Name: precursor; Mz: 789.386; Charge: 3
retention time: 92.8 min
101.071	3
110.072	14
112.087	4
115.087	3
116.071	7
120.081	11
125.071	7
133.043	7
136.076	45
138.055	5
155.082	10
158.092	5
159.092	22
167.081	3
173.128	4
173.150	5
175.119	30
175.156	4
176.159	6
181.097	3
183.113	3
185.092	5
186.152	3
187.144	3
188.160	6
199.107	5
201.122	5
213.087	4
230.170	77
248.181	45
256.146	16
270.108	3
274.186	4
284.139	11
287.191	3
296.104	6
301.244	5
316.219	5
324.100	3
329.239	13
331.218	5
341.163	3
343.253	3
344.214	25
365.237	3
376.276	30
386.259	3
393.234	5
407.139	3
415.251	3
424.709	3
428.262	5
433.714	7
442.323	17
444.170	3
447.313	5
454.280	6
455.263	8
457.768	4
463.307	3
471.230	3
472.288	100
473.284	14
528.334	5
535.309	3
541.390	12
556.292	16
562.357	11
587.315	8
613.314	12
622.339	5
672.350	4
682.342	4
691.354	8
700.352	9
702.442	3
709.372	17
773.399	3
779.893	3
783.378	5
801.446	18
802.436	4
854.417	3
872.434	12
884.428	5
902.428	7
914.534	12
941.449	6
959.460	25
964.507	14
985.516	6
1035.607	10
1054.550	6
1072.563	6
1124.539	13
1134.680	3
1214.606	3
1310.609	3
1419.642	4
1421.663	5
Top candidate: [TMT6plex]-NPDGSTTGPWC[Carbamidomethyl]YTIDPTVR, near certain
PTMs: a TMT 6/10/11-plex tag on the N-terminus and carbamidomethylation on C11; Matched intensity: 58%; Bonds covered: 14 of 18; Taxon: Canis lupus; Observed mass: 2365.136 Da
Peak annotations: 112.087 Imm-R-NH3 | 133.043 Imm-C(cam) | 136.076 Imm-Y | 155.082 internal-GP | 158.092 y1-NH3 | 159.092 Imm-W | 173.128 internal-TV-CO | 175.119 y1 | 181.097 internal-PT-H2O | 183.113 internal-TV-H2O | 185.092 internal-PD-CO | 199.107 internal-PT | 201.122 internal-TV | 213.087 internal-PD | 230.170 whole tag | 256.146 internal-PW-CO | 270.108 internal-PDG | 274.186 y2 | 284.139 internal-PW | 296.104 internal-C[Carbamidomethyl]Y-CO | 316.219 a1 | 324.100 internal-C[Carbamidomethyl]Y | 341.163 internal-GPW | 344.214 b1 | 444.170 internal-PWC[Carbamidomethyl] | 454.280 y4-H2O | 455.263 y4-NH3 | 472.288 y4 | 556.292 b3 | 587.315 y5 | 613.314 b4 | 672.350 a5 | 682.342 b5-H2O | 700.352 b5 | 783.378 y13(2+) | 801.446 y7 | 884.428 b7-H2O | 941.449 b8-H2O | 959.460 b8 | 964.507 y8 | 1124.539 y9 | 1310.609 y10

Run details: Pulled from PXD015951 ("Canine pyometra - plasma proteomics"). The material is from Canis lupus familiaris. The sample was digested using trypsin. Acquisition was done on Q Exactive Plus.